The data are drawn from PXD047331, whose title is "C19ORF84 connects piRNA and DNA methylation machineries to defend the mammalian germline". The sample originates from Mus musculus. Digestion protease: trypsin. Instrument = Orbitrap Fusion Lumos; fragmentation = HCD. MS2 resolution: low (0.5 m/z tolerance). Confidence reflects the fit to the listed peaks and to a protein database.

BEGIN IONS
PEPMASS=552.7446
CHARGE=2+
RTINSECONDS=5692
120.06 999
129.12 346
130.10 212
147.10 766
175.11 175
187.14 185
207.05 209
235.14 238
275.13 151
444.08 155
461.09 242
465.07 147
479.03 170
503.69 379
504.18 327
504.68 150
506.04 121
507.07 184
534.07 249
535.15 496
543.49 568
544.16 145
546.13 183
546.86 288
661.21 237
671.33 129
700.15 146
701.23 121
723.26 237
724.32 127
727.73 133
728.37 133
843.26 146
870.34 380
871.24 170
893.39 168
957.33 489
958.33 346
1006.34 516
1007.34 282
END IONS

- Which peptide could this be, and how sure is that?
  {"FSM(+15.99)DFWQK": 0.99}

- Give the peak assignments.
  147.10 y1 | 543.49 parent-H2O^2+ | 957.33 y7 | 870.34 y6 | 129.12 y1-H2O | 461.09 y3 | 235.14 b2 | 723.26 y5 | 207.05 a2 | 871.24 y6 iso1 | 479.03 b4-H2O or y7^2+ | 275.13 y2 | 724.32 y5 iso1

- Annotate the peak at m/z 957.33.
  m/z 957.33 corresponds to y7, i.e. the last 7 residues (SMDFWQK), charge 1+.